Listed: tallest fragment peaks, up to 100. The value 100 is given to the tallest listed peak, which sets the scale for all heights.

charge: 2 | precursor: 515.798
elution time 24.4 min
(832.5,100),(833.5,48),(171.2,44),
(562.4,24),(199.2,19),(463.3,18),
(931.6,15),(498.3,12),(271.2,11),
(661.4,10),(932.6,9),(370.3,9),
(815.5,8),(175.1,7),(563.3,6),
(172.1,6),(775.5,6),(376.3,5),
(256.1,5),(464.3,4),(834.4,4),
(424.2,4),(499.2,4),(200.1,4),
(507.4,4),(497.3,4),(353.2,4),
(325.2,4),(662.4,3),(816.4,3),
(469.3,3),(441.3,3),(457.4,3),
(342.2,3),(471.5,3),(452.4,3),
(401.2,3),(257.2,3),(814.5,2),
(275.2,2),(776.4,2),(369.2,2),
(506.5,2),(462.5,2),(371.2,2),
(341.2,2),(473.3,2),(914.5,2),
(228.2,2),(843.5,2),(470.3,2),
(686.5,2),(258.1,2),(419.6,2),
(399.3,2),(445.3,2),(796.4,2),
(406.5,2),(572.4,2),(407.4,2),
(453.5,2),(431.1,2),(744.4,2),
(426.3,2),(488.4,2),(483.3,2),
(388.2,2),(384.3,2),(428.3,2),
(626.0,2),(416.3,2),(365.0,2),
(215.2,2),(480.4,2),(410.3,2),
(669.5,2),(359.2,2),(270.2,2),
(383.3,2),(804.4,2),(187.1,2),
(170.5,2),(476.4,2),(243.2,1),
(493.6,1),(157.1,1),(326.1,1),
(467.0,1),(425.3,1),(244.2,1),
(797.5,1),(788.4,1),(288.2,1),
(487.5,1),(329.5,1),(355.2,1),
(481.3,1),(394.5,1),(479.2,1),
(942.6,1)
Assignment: VVGNVVSTQK
Posterior probability: 99%
Close rivals: nothing close
Mods: none; Calculated monoisotopic mass: 1029.5819 Da; Intensity explained: 68%; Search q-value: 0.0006; Precursor neutral mass: 1029.581 Da; Stretches of unproven order: Q9-K10
Annotation: a2 at 171.2, b2 at 199.2, a3 at 228.2, b3 at 256.1, y2 at 275.2, a4 at 342.2, b4-NH3 at 353.2, b4 at 370.3, b4 isotope at 371.2, y3 at 376.3, a5 at 441.3, b5-NH3 at 452.4, y4 at 463.3, y4 isotope at 464.3, b5 at 469.3, y5 at 562.4, y5 isotope at 563.3, y6 at 661.4, y6 isotope at 662.4, y7 at 775.5, y7 isotope at 776.4, y8-H2O at 814.5, y8-NH3 at 815.5, y8-NH3 isotope at 816.4, y8 at 832.5, y8 isotope at 833.5, y9-NH3 at 914.5, y9 at 931.6, y9 isotope at 932.6

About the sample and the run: Sample conditions: organism: enrichment culture (Acetobacterium wieringae and Comamonas sp.); material: cells; medium: H2/bicarbonate minimal medium; treatment: isoprene; time: 10 days. Protease for the digest: trypsin. The peptide ions were fragmented by HCD; the mass spectrometer was Orbitrap Fusion Lumos. Expect fragment mass errors of up to 0.5 m/z.